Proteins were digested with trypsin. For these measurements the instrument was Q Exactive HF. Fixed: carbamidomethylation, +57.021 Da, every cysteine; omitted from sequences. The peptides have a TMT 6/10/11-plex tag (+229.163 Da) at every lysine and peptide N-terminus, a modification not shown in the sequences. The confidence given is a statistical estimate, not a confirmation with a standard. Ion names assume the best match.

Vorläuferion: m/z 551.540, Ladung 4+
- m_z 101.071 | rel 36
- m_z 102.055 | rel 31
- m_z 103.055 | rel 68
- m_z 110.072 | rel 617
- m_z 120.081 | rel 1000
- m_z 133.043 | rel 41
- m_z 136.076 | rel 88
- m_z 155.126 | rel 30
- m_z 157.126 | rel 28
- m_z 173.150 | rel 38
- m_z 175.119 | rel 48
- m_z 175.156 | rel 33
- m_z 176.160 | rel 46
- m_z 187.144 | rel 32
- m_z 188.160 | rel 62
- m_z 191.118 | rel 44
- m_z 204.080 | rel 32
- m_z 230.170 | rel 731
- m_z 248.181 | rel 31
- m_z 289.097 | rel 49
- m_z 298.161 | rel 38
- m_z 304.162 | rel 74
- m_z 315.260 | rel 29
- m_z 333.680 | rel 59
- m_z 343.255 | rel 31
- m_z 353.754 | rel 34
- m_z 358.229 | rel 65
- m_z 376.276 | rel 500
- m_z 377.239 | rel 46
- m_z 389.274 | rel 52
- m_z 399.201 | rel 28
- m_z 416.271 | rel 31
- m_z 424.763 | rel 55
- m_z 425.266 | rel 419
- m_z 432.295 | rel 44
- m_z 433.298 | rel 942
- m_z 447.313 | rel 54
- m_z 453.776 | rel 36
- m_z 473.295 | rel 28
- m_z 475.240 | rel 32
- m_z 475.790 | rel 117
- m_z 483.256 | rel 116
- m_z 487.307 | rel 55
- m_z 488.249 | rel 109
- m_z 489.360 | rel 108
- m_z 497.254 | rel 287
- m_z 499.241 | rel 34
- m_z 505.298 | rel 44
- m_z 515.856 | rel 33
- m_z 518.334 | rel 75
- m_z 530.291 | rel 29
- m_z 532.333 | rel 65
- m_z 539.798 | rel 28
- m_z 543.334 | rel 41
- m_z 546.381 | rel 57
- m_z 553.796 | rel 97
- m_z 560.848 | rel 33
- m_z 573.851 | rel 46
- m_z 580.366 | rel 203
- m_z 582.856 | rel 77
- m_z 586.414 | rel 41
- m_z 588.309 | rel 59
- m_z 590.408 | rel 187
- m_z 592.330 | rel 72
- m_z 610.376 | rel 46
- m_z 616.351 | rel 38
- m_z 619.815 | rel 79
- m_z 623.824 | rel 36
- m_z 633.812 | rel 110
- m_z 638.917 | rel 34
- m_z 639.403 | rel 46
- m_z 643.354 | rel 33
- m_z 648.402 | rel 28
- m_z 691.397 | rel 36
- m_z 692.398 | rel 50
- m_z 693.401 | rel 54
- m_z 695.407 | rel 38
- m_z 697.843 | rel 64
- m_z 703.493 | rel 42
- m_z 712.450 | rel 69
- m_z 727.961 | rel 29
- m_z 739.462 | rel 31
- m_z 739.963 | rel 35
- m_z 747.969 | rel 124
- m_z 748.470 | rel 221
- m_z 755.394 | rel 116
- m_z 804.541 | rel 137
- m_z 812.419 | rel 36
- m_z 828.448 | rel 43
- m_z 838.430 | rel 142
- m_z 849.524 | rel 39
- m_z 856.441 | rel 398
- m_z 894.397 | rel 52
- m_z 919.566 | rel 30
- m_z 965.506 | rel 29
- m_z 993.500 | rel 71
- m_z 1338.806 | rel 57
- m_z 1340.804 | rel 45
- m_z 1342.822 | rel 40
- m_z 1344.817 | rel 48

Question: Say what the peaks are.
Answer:
376.28 y1
433.30 y2
580.37 y3
358.23 b1
505.30 b2
592.33 b3
755.39 b4
856.44 b5
993.50 b6
497.25 b6 2+
553.80 b7 2+
633.81 b8 2+
697.84 b10 2+
416.27 y2-NH3
838.43 b5-H2O
488.25 b6-H2O 2+
828.45 a5
965.51 a6
289.10 internal CAG
101.07 imm. Q
110.07 imm. H
120.08 imm. F
133.04 imm. C(cam)
136.08 imm. Y
230.17 cleaved tag

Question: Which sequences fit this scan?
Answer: QFSYTHICAGASAFGK
Confidence in the match: 0.99
Apparently also in the isolation window: FKDTITLK, charge 3, m/z 551.69; its peaks: y2 489.36, y3 590.41, y4 703.49, y5 804.54, b3 849.52, y6 919.57